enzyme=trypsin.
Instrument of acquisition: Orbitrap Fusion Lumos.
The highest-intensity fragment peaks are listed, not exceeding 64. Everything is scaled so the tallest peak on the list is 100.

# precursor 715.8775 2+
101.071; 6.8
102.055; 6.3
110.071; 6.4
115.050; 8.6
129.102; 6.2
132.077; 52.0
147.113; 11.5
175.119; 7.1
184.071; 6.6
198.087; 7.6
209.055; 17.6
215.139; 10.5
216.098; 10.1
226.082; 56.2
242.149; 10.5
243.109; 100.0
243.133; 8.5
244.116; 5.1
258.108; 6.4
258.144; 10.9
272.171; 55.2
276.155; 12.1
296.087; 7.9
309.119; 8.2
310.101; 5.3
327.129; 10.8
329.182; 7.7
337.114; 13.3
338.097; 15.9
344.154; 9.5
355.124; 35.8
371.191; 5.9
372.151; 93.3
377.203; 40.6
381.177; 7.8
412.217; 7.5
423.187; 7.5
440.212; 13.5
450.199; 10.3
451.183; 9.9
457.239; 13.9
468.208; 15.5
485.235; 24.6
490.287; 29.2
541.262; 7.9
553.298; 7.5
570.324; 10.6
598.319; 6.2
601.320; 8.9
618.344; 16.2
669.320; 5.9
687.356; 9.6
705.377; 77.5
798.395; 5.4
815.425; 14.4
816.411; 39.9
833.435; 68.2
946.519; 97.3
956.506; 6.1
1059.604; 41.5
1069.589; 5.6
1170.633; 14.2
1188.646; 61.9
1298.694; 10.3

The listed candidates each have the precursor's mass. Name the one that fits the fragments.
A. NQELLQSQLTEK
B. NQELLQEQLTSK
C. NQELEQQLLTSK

Candidate A: NQELLQSQLTEK.

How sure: 99%
Peak annotations:
147.113,y1
276.155,y2
377.203,y3
490.287,y4
618.344,y5
705.377,y6
833.435,y7
946.519,y8
1059.604,y9
1188.646,y10
243.109,b2
372.151,b3
485.235,b4
598.319,b5
129.102,y1-H2O
258.144,y2-H2O
601.320,y5-NH3
815.425,y7-H2O
816.411,y7-NH3
1170.633,y10-H2O
1298.694,y11-H2O
226.082,b2-NH3
355.124,b3-NH3
468.208,b4-NH3
344.154,a3
457.239,a4
570.324,a5
198.087,internal QS-H2O
215.139,internal LT
216.098,internal QS
242.149,internal LQ
243.133,internal EL
258.108,internal QE
329.182,internal LQS
371.191,internal QEL
101.071,Imm-Q
102.055,Imm-E